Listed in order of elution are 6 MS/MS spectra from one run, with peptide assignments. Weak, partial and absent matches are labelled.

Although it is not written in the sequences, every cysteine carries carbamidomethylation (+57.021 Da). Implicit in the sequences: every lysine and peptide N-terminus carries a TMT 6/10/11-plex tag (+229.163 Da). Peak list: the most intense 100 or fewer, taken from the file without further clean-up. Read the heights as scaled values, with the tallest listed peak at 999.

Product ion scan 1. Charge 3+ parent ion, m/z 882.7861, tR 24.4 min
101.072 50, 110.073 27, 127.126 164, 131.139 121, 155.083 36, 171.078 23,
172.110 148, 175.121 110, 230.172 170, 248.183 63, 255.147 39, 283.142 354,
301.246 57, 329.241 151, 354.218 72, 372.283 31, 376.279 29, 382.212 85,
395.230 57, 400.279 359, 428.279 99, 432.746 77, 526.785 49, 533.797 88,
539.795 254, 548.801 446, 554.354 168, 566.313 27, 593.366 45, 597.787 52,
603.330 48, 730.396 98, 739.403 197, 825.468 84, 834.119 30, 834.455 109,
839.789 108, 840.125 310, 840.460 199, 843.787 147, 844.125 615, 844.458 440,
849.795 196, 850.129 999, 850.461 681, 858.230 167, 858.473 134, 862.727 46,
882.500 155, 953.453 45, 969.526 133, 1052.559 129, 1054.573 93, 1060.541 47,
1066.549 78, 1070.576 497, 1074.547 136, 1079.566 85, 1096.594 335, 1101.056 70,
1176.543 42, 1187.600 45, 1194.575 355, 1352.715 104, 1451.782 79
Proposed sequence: VAPGPSSGSTPGQVPGSSALSS(ph)PRR selected as M+1 (0.55); alternatively VAPGPSSGSTPGQVPGSSALS(ph)SPRR selected as M+1 (0.15); alternatively VAPGPSSGSTPGQVPGSS(ph)ALSSPRR selected as M+1 (0.10); alternatively VAPGPSSGSTPGQVPGS(ph)SALSSPRR selected as M+1 (0.05)
The fragments leave the site open.
Taxon: Homo sapiens
Peak annotations, taking the likeliest candidate: 850.129 = precursor-H3PO4³⁺ M+1, 850.461 = precursor-H3PO4³⁺ M+2, 1070.576 = b10, 548.801 = y11-H3PO4²⁺, 400.279 = b2, 1194.575 = y11, 283.142 = int. PGQ, 1096.594 = y11-H3PO4, 739.403 = y15-H3PO4²⁺, 849.795 = precursor-H3PO4³⁺, 230.172 = cleaved tag, 554.354 = b4, 127.126 = tag reporter, 329.241 = b1, 1074.547 = y23-H3PO4²⁺, 969.526 = b9, 1052.559 = b10-H2O, 131.139 = tag reporter, 175.121 = y1, 1352.715 = b13, 428.279 = y3, 382.212 = int. PGQV, 825.468 = b7, 1451.782 = b14, 301.246 = a1, 597.787 = y11²⁺, 101.072 = Imm-Q, 953.453 = y8, 155.083 = int. PG, 372.283 = a2

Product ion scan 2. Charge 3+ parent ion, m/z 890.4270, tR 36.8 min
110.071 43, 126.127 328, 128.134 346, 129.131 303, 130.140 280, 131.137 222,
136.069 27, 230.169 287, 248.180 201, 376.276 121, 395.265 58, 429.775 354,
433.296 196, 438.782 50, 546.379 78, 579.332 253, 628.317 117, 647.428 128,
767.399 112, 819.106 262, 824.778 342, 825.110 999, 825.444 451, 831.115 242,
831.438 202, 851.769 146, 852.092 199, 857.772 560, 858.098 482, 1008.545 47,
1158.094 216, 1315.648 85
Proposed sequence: TTKS(ph)PSDSGYS(ph)YETIGK selected as M+1 (0.60); alternatively TTKS(ph)PSDS(ph)GYSYETIGK selected as M+1 (0.15); alternatively TTKS(ph)PSDSGY(ph)SYETIGK selected as M+1 (0.05)
The fragments leave the site open.
Peak annotations, taking the likeliest candidate: 429.775 = b4-H3PO4²⁺, 128.134 = tag reporter, 126.127 = tag reporter, 129.131 = tag reporter, 230.169 = cleaved tag, 130.140 = tag reporter, 579.332 = b7-H3PO4²⁺, 131.137 = tag reporter, 433.296 = y2, 647.428 = y4, 376.276 = y1, 628.317 = b7²⁺, 546.379 = y3, 395.265 = b3²⁺, 1008.545 = y7-H3PO4

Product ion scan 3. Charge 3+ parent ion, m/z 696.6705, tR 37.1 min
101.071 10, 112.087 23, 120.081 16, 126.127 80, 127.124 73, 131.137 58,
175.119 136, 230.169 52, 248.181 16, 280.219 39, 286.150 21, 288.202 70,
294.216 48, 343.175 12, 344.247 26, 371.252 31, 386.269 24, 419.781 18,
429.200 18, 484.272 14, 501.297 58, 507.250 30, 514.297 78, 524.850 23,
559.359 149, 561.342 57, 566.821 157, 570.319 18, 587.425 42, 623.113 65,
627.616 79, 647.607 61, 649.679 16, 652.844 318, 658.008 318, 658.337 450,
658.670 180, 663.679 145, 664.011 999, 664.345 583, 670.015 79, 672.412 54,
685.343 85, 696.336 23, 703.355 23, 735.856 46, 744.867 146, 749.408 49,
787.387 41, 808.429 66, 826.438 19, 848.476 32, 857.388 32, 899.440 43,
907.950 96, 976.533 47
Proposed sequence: RDS(ph)DGDRQVWFLQR selected as M+1 (0.99)
Bond coverage: 8 of 13
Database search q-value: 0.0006
Taxon: Homo sapiens
Peak annotations: 664.011 = precursor-H3PO4³⁺ M+1, 664.345 = precursor-H3PO4³⁺ M+2, 652.844 = y10²⁺, 566.821 = y8²⁺, 744.867 = y12-H3PO4²⁺, 663.679 = precursor-H3PO4³⁺, 175.119 = y1, 907.950 = b13-H3PO4²⁺, 685.343 = b4-H3PO4, 126.127 = tag reporter, 127.124 = tag reporter, 501.297 = b2, 131.137 = tag reporter, 230.169 = cleaved tag, 749.408 = y5, 976.533 = y7, 787.387 = b11-H3PO4²⁺, 857.388 = b6-H3PO4, 848.476 = y6, 507.250 = b7-H3PO4²⁺, 386.269 = b1, 112.087 = Imm-R-NH3, 696.336 = precursor³⁺, 286.150 = y2-NH3, 429.200 = b6-H3PO4²⁺, 570.319 = b3-H3PO4, 120.081 = Imm-F, 484.272 = b2-NH3, 343.175 = b4-H3PO4²⁺, 101.071 = Imm-Q

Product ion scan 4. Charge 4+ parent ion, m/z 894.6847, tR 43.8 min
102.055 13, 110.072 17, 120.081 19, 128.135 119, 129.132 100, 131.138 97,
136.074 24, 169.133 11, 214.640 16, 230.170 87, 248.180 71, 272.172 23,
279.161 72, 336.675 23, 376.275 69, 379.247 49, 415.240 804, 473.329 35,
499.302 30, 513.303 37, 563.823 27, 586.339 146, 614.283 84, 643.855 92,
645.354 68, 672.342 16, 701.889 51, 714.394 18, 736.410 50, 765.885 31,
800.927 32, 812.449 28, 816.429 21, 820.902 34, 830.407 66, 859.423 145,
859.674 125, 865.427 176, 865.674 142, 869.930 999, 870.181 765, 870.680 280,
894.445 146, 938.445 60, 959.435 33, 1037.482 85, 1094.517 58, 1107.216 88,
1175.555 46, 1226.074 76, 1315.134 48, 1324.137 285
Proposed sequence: ISRQDPVTYIS(ph)ETDEEDDFMCKK selected as M+2 (0.99)
Bond coverage: 11 of 22
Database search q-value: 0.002
Taxon: Homo sapiens
Peak annotations: 415.240 = b5²⁺, 1324.137 = y18-H3PO4²⁺, 586.339 = y5²⁺, 128.135 = tag reporter, 129.132 = tag reporter, 131.138 = tag reporter, 643.855 = y6²⁺, 230.170 = cleaved tag, 1037.482 = y13-H3PO4²⁺, 1226.074 = y16-H3PO4²⁺, 376.275 = y1, 645.354 = b9²⁺, 830.407 = y9²⁺, 938.445 = y11²⁺, 701.889 = b10²⁺, 736.410 = b11-H3PO4²⁺, 1175.555 = y15-H3PO4²⁺, 513.303 = b7²⁺, 800.927 = b12-H3PO4²⁺, 765.885 = y8²⁺, 812.449 = b5-NH3, 563.823 = b8²⁺, 136.074 = Imm-Y, 120.081 = Imm-F, 102.055 = Imm-E

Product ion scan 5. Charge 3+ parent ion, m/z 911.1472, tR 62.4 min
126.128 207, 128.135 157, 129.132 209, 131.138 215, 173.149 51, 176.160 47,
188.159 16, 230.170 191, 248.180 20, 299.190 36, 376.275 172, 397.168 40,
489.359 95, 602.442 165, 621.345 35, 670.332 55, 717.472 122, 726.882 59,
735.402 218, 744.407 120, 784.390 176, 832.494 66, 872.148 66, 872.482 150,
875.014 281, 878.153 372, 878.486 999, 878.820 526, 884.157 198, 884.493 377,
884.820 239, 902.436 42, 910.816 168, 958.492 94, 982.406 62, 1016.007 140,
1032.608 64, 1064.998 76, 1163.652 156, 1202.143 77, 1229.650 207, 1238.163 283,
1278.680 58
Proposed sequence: S(ph)NENLDKIDMSLDDIIK selected as M+1 (0.99)
Bond coverage: 11 of 16
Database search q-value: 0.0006
Taxon: Homo sapiens
Peak annotations: 878.486 = precursor-H3PO4³⁺ M+1, 878.820 = precursor-H3PO4³⁺ M+2, 878.153 = precursor-H3PO4³⁺, 875.014 = y11²⁺, 735.402 = b9-H3PO4²⁺, 131.138 = tag reporter, 129.132 = tag reporter, 126.128 = tag reporter, 230.170 = cleaved tag, 784.390 = b9²⁺, 376.275 = y1, 910.816 = precursor³⁺, 602.442 = y3, 128.135 = tag reporter, 1163.652 = y8, 1016.007 = b14-H3PO4²⁺, 717.472 = y4, 489.359 = y2, 958.492 = b13-H3PO4²⁺, 1064.998 = b14²⁺, 832.494 = y5, 1032.608 = y7, 982.406 = b6, 726.882 = b8²⁺, 1278.680 = y9, 670.332 = b7²⁺, 397.168 = b1, 621.345 = b7-H3PO4²⁺

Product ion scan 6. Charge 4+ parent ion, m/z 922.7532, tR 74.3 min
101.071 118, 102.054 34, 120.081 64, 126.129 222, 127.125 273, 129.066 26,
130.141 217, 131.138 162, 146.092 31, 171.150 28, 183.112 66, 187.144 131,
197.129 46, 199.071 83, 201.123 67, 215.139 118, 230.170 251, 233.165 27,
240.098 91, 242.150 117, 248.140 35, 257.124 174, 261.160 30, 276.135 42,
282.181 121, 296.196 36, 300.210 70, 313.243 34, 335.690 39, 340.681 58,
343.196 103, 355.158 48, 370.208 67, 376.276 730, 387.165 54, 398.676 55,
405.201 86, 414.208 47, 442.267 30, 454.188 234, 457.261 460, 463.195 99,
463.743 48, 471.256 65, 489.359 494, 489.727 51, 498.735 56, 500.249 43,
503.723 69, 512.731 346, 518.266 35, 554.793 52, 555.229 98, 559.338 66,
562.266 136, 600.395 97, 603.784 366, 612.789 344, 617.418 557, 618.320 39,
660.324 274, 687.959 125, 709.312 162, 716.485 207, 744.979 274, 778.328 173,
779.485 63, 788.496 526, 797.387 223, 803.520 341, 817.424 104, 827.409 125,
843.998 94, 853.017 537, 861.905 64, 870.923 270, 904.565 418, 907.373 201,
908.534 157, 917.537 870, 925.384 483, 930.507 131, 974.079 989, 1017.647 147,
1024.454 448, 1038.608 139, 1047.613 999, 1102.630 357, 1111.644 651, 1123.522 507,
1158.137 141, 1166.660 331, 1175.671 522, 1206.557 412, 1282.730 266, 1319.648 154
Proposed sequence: TGS(ph)PGSEVVTLQQFLEESNKLTSVQIK selected as M+1 (0.90); alternatively T(ph)GSPGSEVVTLQQFLEESNKLTSVQIK selected as M+1 (0.05)
The fragments leave the site open.
Bond coverage: 20 of 26
Taxon: Homo sapiens
Peak annotations, taking the likeliest candidate: 1047.613 = y14²⁺, 974.079 = y13²⁺, 917.537 = y12²⁺, 376.276 = y1, 1111.644 = y15²⁺, 617.418 = y3, 853.017 = y11²⁺, 788.496 = y10²⁺, 1175.671 = y16²⁺, 1123.522 = b9, 489.359 = y2, 925.384 = b7, 457.261 = b3-H3PO4, 1024.454 = b8, 904.565 = y6, 1206.557 = b10-H2O, 1102.630 = y15-H2O²⁺, 803.520 = y5, 1166.660 = y16-H2O²⁺, 744.979 = y9²⁺, 127.125 = tag reporter, 1282.730 = y18²⁺, 230.170 = cleaved tag, 126.129 = tag reporter, 130.141 = tag reporter, 716.485 = y4, 907.373 = b7-H2O, 257.124 = int. QQ, 778.328 = b6-H2O, 709.312 = b5, 131.138 = tag reporter, 908.534 = y12-H2O²⁺, 1319.648 = b11-H2O, 1017.647 = y7, 1038.608 = y14-H2O²⁺, 187.144 = int. TL-CO, 687.959 = y8²⁺, 827.409 = b7-H3PO4, 101.071 = Imm-Q, 215.139 = int. TL, 242.150 = int. LQ, 343.196 = int. TLQ, 600.395 = y3-NH3, 370.208 = int. LQQ, 201.123 = int. VT, 559.338 = int. SNK, 183.112 = int. VT-H2O, 471.256 = int. TLQQ, 120.081 = Imm-F, 779.485 = y10-H2O²⁺, 197.129 = int. TL-H2O, 276.135 = int. QF, 248.140 = int. QF-CO, 102.054 = Imm-E, 442.267 = int. VTLQ, 261.160 = int. FL, 233.165 = int. FL-CO

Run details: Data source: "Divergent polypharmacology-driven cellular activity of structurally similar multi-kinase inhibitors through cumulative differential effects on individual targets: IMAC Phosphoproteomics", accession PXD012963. organism=Homo sapiens. The sample: strain: NCI-H1155; material: cells; health: lung cancer cell line; dose: 1 µM; time: 3 h; extract: IMAC phosphopeptide enrichment; tmt channels: DMSO vehicle, foretinib, cabozantinib (duplicates each). Proteolytic enzyme: trypsin. For these measurements the instrument was Q Exactive.